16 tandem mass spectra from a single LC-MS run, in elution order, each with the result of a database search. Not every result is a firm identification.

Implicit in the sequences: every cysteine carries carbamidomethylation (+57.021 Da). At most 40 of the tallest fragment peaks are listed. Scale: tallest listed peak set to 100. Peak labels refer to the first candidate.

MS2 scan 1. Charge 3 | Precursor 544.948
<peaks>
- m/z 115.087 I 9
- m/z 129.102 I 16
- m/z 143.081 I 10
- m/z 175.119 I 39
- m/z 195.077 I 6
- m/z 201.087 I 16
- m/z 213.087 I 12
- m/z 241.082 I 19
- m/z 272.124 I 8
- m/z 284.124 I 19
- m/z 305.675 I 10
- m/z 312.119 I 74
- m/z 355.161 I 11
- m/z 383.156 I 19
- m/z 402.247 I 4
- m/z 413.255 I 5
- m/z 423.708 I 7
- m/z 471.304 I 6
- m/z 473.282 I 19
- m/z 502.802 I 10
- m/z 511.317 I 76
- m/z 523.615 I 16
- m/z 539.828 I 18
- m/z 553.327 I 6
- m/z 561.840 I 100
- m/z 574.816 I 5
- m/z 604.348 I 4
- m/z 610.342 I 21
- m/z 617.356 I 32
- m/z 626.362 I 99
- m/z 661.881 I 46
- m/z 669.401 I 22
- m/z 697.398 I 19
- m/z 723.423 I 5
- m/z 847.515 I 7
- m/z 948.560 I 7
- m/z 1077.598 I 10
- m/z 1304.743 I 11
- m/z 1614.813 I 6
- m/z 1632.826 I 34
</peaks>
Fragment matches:
y1+ +R 175.119
y3+ +NI 402.247
y4+ +A 473.282
y5+ +H 610.342
y5++ 305.675
y6+ +I 723.423
p-CH4SO+++ 523.615
p+ 1632.826
Best hit: REYKEGM(+15.99)IHANIR 0.90
Mods: oxidation on M7; Formula: C69H113N23O21S; Residues the ladder does not order: R1-M7, N11-I12

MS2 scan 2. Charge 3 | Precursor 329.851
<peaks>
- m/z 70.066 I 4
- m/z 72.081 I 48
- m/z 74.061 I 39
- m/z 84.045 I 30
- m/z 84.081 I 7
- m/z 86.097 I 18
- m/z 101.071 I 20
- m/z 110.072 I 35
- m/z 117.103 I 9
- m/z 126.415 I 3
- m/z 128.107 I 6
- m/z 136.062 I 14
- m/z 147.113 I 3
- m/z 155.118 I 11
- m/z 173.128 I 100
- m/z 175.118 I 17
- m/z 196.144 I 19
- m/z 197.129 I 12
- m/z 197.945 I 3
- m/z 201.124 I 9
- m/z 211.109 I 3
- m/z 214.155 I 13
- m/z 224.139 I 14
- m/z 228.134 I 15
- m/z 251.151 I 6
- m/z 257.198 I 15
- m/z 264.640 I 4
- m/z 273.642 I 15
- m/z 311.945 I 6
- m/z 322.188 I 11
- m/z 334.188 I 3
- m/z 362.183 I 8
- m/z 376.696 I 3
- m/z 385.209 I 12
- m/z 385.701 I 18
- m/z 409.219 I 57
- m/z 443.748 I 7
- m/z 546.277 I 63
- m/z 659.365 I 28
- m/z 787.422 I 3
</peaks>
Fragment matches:
y1+ +R 175.118
y2+ +F 322.188
y3+ +S 409.219
y4+ +H 546.277
y4++ 273.642
y5+ +L 659.365
y6+ +Q 787.422
y7++ +V 443.748
b2+ +TV 201.124
y4-H2O++ 264.640
y6-H2O++ 385.209
y6-NH3++ 385.701
a1+ 74.061
a2+ 173.128
int VQ 228.134
int LH 251.151
V immonium 72.081
Q-NH3 immonium 84.045
L/I immonium 86.097
Q immonium 101.071
H immonium 110.072
Best hit: TVQLHSFR 0.99
Mods: none; Formula: C44H70N14O12; Residues the ladder does not order: none

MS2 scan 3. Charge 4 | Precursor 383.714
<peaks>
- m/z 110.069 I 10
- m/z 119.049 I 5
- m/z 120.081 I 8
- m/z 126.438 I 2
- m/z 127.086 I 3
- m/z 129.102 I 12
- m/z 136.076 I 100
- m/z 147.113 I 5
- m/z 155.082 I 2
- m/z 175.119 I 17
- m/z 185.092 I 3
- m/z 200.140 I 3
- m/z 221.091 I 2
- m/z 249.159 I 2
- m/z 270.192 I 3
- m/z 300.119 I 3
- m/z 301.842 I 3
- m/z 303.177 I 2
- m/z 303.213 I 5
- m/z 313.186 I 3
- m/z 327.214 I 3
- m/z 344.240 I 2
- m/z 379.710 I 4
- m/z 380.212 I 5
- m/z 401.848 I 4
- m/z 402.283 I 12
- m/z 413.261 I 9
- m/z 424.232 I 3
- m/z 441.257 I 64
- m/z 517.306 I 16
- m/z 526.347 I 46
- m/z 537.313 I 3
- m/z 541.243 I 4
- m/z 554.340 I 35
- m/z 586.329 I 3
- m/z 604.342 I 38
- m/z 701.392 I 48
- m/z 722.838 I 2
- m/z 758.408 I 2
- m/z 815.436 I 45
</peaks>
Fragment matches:
y1+ +R 175.119
y2+ +K 303.213
y3+ +V 402.283
y4+ +D 517.306
y5+ +S 604.342
y6+ +P 701.392
y7+ +G 758.408
y7++ 379.710
y8+ +G 815.436
b2+ +RL 270.192
b3+ +G 327.214
b4+ +N 441.257
b5+ +L 554.340
y5-H2O+ 586.329
b2-NH3++ 127.086
b4-NH3+ 424.232
b5-NH3+ 537.313
a4+ 413.261
a5+ 526.347
int GP 155.082
int PS 185.092
int YG 221.091
int PSD 300.119
Y immonium 136.076
Best hit: RLGNLYGGPSDVKR 0.99
Mods: none; Formula: C66H110N22O20; Residues the ladder does not order: R1-L2

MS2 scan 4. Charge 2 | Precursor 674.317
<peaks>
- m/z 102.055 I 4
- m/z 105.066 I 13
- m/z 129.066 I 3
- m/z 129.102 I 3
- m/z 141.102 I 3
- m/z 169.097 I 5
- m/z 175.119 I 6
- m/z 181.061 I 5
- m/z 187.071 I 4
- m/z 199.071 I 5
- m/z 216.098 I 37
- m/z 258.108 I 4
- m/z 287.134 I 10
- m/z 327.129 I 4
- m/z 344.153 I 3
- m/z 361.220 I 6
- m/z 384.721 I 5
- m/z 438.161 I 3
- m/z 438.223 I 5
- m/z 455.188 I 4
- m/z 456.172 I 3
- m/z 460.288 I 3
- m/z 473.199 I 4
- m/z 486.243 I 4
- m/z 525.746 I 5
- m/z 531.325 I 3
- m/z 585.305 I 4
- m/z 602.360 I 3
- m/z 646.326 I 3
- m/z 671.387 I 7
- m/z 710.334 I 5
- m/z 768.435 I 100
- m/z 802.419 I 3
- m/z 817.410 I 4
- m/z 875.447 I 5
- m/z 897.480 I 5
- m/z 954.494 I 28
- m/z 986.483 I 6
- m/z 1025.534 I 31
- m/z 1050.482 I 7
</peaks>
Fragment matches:
y1+ +R 175.119
b2+ +QS 216.098
b2-NH3+ 199.071
Best hit: QSFRGQANM(+15.99)HR 0.60; or other 0.40

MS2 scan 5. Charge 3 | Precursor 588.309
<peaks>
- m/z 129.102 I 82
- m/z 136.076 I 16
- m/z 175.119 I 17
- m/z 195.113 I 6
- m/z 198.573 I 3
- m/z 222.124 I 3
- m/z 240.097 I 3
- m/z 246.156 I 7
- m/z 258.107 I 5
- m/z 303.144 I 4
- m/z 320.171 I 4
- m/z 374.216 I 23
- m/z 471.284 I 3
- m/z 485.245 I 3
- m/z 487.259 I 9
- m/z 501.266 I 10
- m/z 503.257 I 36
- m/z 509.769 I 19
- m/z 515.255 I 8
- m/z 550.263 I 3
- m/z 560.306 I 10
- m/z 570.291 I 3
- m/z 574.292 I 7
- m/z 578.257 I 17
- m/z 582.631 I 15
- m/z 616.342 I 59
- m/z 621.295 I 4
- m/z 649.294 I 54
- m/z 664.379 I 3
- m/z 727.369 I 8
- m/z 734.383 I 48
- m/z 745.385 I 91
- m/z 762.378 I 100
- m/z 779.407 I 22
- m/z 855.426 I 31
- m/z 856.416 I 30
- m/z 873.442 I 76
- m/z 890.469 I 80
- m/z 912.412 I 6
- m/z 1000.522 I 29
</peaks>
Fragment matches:
y1+ +R 175.119
y2+ +A 246.156
y3+ +Q 374.216
y4+ +E 503.257
y5+ +L 616.342
y6+ +E 745.385
y7+ +Q 873.442
b2+ +YR 320.171
b4+ +EE 578.257
b5+ +A 649.294
b6+ +L 762.378
b7+ +K 890.469
b8++ +Q 509.769
b9++ +E 574.292
y4-H2O+ 485.245
y6-H2O+ 727.369
y7-H2O+ 855.426
y7-NH3+ 856.416
b2-NH3+ 303.144
b8-H2O+ 1000.522
a4+ 550.263
a5+ 621.295
a6+ 734.383
p-NH3+++ 582.631
int QE-H2O 240.097
int QE 258.107
Y immonium 136.076
Best hit: YREEALKQELEQAR 0.99
Mods: none; Formula: C75H123N23O26; Residues the ladder does not order: Y1-R2

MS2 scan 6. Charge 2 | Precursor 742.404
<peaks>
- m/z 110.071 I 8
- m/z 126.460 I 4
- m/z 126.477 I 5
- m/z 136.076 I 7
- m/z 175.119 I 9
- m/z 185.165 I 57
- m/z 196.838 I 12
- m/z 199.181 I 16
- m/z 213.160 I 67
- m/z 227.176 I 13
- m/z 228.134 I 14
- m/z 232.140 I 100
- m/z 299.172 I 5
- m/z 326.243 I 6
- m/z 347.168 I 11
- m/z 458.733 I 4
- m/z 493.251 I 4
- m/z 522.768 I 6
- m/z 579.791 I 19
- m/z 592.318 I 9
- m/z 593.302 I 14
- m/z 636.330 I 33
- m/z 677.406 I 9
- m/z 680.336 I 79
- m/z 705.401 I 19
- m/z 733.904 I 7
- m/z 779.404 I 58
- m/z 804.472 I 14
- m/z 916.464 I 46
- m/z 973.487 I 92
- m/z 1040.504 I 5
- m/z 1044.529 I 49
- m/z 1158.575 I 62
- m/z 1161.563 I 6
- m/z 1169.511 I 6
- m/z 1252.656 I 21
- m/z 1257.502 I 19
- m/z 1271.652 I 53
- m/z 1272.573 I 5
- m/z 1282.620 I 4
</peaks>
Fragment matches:
y1+ +R 175.119
y2+ +G 232.140
y3+ +D 347.168
y5+ +FV 593.302
y6+ +S 680.336
y7+ +V 779.404
y8+ +H 916.464
y8++ 458.733
y9+ +G 973.487
y10+ +A 1044.529
y10++ 522.768
y11+ +N 1158.575
y11++ 579.791
y12+ +L 1271.652
y12++ 636.330
b2+ +VI 213.160
b3+ +L 326.243
b7+ 705.401
b8+ +V 804.472
b12+ 1252.656
a2+ 185.165
a7+ 677.406
p-NH3++ 733.904
int IL-CO 199.181
int IL 227.176
int LN 228.134
int LNA 299.172
H immonium 110.071
Best hit: VILNAGHVSFVDGR 0.99
Mods: none; Formula: C66H106N20O19; Residues the ladder does not order: V1-I2, F10-V11

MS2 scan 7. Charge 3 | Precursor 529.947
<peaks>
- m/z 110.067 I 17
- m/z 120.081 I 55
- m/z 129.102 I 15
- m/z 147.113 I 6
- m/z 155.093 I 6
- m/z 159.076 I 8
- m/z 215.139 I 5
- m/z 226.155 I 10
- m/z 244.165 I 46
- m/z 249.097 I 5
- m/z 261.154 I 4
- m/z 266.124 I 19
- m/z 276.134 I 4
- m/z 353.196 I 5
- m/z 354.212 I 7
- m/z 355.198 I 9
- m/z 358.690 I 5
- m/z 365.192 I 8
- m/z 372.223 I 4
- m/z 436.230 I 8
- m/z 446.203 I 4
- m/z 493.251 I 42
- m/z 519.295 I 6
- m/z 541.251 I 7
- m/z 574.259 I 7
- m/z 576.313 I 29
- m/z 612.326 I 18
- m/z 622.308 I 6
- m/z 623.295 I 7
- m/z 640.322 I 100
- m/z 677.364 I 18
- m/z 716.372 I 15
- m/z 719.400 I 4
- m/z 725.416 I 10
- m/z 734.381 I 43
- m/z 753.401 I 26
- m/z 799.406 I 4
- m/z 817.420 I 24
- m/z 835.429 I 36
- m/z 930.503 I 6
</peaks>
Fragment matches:
y1+ +K 147.113
y2+ +P 244.165
y3+ +Q 372.223
y4+ +F 519.295
y5+ +G 576.313
y6+ +T 677.364
y7+ +G 734.381
y8+ +T 835.429
y12++ 612.326
b2+ +HQ 266.124
b3+ +V 365.192
b4+ +A 436.230
b5+ +G 493.251
b6+ +F 640.322
b7+ +L 753.401
y1-H2O+ 129.102
y2-H2O+ 226.155
y3-H2O+ 354.212
y3-NH3+ 355.198
y7-H2O+ 716.372
y7-H2O++ 358.690
y8-H2O+ 817.420
y9-H2O+ 930.503
b2-NH3+ 249.097
b6-H2O+ 622.308
b6-NH3+ 623.295
int TG 159.076
int LT 215.139
int FQ 276.134
F immonium 120.081
Best hit: HQVAGFLTGTGFQPK 0.99
Mods: none; Formula: C73H110N20O20; Residues the ladder does not order: H1-Q2

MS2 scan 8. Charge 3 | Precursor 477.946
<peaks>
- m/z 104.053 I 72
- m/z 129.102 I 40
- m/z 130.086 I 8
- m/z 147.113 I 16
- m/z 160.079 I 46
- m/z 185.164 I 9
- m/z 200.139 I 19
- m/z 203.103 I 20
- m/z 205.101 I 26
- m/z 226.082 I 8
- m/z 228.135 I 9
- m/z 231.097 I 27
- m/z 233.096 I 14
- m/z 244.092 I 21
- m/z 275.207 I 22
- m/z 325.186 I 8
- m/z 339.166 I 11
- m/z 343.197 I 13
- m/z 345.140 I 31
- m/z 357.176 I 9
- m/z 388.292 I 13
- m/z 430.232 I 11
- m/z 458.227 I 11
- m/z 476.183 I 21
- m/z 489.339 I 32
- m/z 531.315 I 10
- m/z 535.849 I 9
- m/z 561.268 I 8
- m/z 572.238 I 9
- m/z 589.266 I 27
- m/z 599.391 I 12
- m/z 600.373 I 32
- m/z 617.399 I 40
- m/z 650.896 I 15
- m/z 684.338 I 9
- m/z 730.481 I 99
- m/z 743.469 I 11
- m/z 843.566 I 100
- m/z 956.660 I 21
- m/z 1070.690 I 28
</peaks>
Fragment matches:
y1+ +K 147.113
y2+ +K 275.207
y3+ +L 388.292
y4+ +T 489.339
y5+ +Q 617.399
y6+ +L 730.481
y7+ +L 843.566
y8+ +I 956.660
y9+ +N 1070.690
y9++ 535.849
y10++ +E 600.373
y11++ +T 650.896
b2+ +MT 233.096
b4+ +EN 476.183
b5+ +I 589.266
y1-H2O+ 129.102
y1-NH3+ 130.086
y5-H2O+ 599.391
b5-NH3+ 572.238
b6-H2O+ 684.338
a2+ 205.101
a5+ 561.268
int NI-CO 200.139
int TE-CO 203.103
int EN-H2O 226.082
int NI 228.135
int TE 231.097
int EN 244.092
int LQT-H2O 325.186
int ENI-H2O 339.166
int LQT 343.197
int TEN 345.140
int ENI 357.176
int TENI 458.227
M immonium 104.053
Best hit: MTENILLQTLKK 0.99
Mods: none; Formula: C63H114N16O19S; Residues the ladder does not order: none

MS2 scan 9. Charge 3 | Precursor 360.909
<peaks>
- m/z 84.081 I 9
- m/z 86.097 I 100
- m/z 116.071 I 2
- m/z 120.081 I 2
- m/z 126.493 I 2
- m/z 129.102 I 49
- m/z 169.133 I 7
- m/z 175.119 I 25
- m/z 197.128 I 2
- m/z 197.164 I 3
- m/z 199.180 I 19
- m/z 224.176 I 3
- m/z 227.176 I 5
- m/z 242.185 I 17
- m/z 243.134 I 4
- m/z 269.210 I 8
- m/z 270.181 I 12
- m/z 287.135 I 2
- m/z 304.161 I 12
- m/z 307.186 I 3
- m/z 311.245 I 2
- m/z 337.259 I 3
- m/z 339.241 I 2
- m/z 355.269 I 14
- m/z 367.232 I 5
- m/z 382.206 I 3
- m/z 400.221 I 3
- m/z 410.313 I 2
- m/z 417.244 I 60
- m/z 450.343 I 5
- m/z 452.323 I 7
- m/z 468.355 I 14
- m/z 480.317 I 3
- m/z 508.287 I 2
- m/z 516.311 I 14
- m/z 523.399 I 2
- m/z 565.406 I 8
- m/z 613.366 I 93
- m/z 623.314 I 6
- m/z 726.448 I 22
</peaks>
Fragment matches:
y1+ +R 175.119
y2+ +E 304.161
y3+ +L 417.244
y4+ +V 516.311
y5+ +P 613.366
y5++ 307.186
y6+ +I 726.448
b2+ +II 227.176
b3+ +K 355.269
b4+ +I 468.355
b5+ +P 565.406
y2-NH3+ 287.135
y3-NH3+ 400.221
b3-H2O+ 337.259
b3-H2O++ 169.133
b4-H2O+ 450.343
a2+ 199.180
int PV 197.128
int IK 242.185
int LE 243.134
int KIP 339.241
int IKIP 452.323
K-NH3 immonium 84.081
L/I immonium 86.097
Best hit: IIKIPVLER 0.99
Mods: none; Formula: C51H93N13O12; Residues the ladder does not order: none

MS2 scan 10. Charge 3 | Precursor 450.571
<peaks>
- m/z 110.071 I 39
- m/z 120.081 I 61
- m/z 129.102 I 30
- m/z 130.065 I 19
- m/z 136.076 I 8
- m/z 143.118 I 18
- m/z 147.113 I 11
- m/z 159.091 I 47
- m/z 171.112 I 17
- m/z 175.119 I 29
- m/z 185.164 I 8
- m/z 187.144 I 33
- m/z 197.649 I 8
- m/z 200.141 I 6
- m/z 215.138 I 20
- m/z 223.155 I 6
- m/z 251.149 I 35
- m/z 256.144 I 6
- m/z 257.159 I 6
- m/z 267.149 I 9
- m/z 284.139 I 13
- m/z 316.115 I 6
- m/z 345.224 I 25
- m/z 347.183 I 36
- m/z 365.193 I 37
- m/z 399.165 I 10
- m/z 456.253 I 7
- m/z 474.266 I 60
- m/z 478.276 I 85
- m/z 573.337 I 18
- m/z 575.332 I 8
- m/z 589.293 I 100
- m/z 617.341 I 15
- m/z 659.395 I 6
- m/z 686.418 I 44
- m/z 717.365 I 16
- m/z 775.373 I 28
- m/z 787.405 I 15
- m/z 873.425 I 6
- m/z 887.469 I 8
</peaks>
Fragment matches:
y1+ +R 175.119
y3+ +AV 345.224
y4+ +E 474.266
y5+ +D 589.293
y6+ +W 775.373
b2+ +HL 251.149
b3+ +N 365.193
b4+ +L 478.276
b5+ +P 575.332
y2-NH3+ 257.159
y4-H2O+ 456.253
b3-H2O+ 347.183
a2+ 223.155
int AV-CO 143.118
int AV 171.112
int PW-CO 256.144
int PW 284.139
int DEA 316.115
int PWD 399.165
H immonium 110.071
W immonium 159.091
Best hit: HLNLPWDEAVR 0.99
Mods: none; Formula: C61H92N18O17; Residues the ladder does not order: H1-L2, A9-V10

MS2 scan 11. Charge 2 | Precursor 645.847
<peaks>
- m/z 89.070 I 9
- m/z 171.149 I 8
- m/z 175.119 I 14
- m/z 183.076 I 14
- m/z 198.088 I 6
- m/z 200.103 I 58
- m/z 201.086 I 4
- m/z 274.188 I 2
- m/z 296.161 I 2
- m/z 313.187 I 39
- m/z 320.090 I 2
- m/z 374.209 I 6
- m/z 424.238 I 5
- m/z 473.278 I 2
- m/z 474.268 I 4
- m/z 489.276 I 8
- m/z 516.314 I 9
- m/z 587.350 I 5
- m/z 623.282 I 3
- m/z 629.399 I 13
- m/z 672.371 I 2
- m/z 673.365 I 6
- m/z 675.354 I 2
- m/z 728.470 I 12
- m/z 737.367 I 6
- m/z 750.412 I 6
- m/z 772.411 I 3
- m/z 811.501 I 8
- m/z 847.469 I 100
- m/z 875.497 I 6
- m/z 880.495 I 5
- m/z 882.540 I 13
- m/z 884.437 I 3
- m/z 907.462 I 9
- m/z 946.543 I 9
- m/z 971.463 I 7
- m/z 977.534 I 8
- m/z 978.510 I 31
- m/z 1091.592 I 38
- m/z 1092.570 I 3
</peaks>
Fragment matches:
y1+ +R 175.119
y4+ +VAE 474.268
y5+ +L 587.350
y6+ +Y 750.412
y7+ +P 847.469
y7++ 424.238
y8+ +M 978.510
y9+ +L 1091.592
b2+ +AQ 200.103
b3+ +L 313.187
b2-NH3+ 183.076
b3-NH3+ 296.161
int AE 201.086
int PYL 374.209
int PYLV 473.278
Best hit: AQLMPYLVAER 0.99
Mods: none; Formula: C58H95N15O16S; Residues the ladder does not order: A1-Q2, V8-E10
Probably co-isolated: GSAEAM(+15.99)VLELVR [z=2] - y2+ 274.188, y4+ 516.314, y5+ 629.399, y6+ 728.470, y7+ 875.497, y8+ 946.543

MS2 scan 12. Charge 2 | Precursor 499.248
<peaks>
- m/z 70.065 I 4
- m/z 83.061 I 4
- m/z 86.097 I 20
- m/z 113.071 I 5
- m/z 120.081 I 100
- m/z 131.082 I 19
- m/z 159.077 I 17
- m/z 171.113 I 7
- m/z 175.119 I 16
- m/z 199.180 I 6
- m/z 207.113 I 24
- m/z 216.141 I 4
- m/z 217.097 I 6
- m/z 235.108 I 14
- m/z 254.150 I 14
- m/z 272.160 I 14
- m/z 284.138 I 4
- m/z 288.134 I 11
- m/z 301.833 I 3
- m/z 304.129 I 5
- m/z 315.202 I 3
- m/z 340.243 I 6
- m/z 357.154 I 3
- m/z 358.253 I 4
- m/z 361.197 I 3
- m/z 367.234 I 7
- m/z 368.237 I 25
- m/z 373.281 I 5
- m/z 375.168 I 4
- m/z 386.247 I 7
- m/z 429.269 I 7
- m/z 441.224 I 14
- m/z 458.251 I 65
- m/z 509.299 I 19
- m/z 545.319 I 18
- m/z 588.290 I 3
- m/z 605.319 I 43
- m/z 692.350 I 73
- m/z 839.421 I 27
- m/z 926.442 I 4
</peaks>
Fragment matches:
y1+ +R 175.119
y2+ +W 361.197
y3+ +P 458.251
y4+ +F 605.319
y5+ +S 692.350
y6+ +F 839.421
y7+ +S 926.442
b2+ +AS 159.077
y3-NH3+ 441.224
y4-NH3+ 588.290
b3-H2O+ 288.134
b4-H2O+ 375.168
a2+ 131.082
int SF-CO 207.113
int SF-H2O 217.097
int SF 235.108
int PW 284.138
P immonium 70.065
F immonium 120.081
Best hit: ASFSFPWR 0.99
Mods: none; Formula: C49H64N12O11; Residues the ladder does not order: none

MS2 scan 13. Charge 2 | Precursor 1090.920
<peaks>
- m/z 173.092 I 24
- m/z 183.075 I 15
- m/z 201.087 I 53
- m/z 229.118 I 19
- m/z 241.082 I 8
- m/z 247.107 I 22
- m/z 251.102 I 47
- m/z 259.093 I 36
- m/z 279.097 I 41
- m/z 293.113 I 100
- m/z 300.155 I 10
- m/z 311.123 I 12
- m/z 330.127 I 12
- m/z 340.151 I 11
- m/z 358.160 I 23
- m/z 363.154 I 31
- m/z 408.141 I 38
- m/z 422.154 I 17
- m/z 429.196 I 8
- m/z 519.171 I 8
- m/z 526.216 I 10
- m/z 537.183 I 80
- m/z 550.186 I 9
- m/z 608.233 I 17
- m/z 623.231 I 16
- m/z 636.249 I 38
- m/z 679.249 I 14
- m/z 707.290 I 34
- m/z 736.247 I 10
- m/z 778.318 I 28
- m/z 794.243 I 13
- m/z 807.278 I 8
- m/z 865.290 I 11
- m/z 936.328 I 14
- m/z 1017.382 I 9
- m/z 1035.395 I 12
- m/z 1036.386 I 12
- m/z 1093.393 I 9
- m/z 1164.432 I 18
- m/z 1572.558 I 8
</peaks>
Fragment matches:
y2+ +EY 311.123
b2+ +DY 279.097
b3+ +E 408.141
b4+ +E 537.183
b5+ +V 636.249
b6+ +A 707.290
b7+ +A 778.318
y2-H2O+ 293.113
b4-H2O+ 519.171
a2+ 251.102
int EA-CO 173.092
int EA-H2O 183.075
int EA 201.087
int EV 229.118
int EE-H2O 241.082
int EE 259.093
int EVA 300.155
int EAE 330.127
int EEV-H2O 340.151
int EEV 358.160
int YEE 422.154
int EEVA 429.196
Best hit: DYEEVAADSM(+15.99)EGEEVEAEY 0.90
Mods: oxidation on M10; Formula: C90H129N19O42S; Residues the ladder does not order: D1-Y2, D8-A17, E18-Y19

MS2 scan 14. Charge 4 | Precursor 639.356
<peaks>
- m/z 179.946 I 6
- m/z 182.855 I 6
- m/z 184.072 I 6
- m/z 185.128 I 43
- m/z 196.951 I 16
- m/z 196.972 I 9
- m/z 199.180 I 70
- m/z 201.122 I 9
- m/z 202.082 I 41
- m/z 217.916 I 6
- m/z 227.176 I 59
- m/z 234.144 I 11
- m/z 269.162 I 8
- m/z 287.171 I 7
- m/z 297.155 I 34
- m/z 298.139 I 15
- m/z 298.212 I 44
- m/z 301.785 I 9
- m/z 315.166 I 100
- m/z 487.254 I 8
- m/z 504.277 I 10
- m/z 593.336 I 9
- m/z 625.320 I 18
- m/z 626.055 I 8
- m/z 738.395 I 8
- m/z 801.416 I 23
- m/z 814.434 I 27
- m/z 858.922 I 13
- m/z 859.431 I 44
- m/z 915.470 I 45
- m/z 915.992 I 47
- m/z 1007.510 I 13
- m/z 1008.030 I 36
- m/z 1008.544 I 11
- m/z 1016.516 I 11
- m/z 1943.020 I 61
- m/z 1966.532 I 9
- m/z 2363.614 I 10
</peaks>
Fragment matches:
y2+ +SK 234.144
y5+ +GNV 504.277
y8+ +PNV 814.434
y14++ 801.416
y15++ +D 858.922
y16++ +L 915.470
y17+ +I 1943.020
b2+ +NS 202.082
b3+ +L 315.166
y5-NH3+ 487.254
b2-H2O+ 184.072
b3-H2O+ 297.155
b3-NH3+ 298.139
a3+ 287.171
int LA 185.128
int LI-CO 199.180
int SL 201.122
int LI 227.176
int ILA 298.212
Best hit: NSLILAILDEYRPNKPNVGNVSK 0.90
Mods: none; Formula: C113H188N32O35; Residues the ladder does not order: N1-S2, I4-A6, E10-K15, P16-V18, G19-V21, S22-K23

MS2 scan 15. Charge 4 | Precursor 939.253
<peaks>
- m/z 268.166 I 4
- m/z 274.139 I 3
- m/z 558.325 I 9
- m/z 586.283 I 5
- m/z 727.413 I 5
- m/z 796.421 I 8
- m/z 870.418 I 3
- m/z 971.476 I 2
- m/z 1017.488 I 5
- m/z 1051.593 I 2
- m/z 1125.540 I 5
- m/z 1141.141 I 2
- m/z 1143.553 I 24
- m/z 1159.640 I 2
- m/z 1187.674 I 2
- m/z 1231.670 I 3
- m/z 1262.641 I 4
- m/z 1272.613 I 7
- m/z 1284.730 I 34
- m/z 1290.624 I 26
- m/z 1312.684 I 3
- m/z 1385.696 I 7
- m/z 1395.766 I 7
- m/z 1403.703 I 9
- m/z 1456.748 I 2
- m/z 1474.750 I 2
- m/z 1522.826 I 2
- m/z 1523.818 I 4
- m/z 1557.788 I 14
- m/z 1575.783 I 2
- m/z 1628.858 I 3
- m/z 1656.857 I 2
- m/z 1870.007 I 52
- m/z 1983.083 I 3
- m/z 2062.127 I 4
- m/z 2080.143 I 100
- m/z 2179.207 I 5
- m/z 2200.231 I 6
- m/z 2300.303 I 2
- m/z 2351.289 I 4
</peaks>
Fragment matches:
y5+ 558.325
y11+ 1187.674
y12+ +P 1284.730
y18+ 1870.007
y19+ +L 1983.083
y20+ +P 2080.143
y21+ +V 2179.207
y23+ +AT 2351.289
b3+ +TAT 274.139
b11+ 1143.553
b12+ +F 1290.624
b13+ +L 1403.703
b14+ +A 1474.750
b15+ +T 1575.783
y13-NH3+ 1395.766
y20-H2O+ 2062.127
b11-H2O+ 1125.540
b12-H2O+ 1272.613
b13-H2O+ 1385.696
b15-H2O+ 1557.788
b16-H2O+ 1656.857
int PSSSVQ 586.283
Best hit: TATPIKGEETDFLATVPLPSSSVQPPKGSLFPNISK 0.90
Mods: none; Formula: C170H273N41O54; Residues the ladder does not order: T1-T3, P4-D11, P19-Q24, P26-F31, P32-K36

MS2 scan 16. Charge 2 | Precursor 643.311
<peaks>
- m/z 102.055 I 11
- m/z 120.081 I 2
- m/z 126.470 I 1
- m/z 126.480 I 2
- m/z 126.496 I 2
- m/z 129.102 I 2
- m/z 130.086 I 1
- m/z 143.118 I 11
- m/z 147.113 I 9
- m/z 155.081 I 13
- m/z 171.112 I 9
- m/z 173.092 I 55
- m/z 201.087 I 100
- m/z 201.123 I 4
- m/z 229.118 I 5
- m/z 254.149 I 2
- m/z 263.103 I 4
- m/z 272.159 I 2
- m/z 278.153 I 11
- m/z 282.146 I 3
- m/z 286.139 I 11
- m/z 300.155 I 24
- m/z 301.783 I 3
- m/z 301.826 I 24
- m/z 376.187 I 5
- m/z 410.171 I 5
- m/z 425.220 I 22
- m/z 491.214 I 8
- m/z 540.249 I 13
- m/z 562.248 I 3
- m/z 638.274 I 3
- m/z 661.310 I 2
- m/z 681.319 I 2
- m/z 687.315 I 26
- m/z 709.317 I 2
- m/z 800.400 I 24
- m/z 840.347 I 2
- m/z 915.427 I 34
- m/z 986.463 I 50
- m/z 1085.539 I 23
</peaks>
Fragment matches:
y1+ +K 147.113
y2+ +M 278.153
y3+ +F 425.220
y4+ +D 540.249
y5+ +F 687.315
y6+ +L 800.400
y7+ +D 915.427
y8+ +A 986.463
y9+ +V 1085.539
b2+ +AE 201.087
b3+ +V 300.155
y1-H2O+ 129.102
y1-NH3+ 130.086
b3-H2O+ 282.146
a2+ 173.092
a3+ 272.159
int VA-CO 143.118
int VA 171.112
int EV-CO 201.123
int EV 229.118
int FD 263.103
int VAD 286.139
int DLF 376.187
int FDF 410.171
int DLFD 491.214
E immonium 102.055
F immonium 120.081
Best hit: AEVADLFDFMK 0.99
Mods: none; Formula: C59H88N12O18S; Residues the ladder does not order: A1-E2

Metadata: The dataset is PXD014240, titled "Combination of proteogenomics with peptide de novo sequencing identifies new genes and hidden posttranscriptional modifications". The biological material was derived from Sordaria macrospora. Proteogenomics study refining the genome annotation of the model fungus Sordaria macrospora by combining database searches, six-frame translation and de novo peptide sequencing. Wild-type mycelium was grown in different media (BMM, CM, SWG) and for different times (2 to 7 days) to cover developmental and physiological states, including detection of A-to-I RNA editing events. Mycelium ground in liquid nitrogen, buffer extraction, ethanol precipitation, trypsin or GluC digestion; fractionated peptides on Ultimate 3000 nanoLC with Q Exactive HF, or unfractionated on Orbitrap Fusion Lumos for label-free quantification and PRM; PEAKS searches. The sample was digested using trypsin.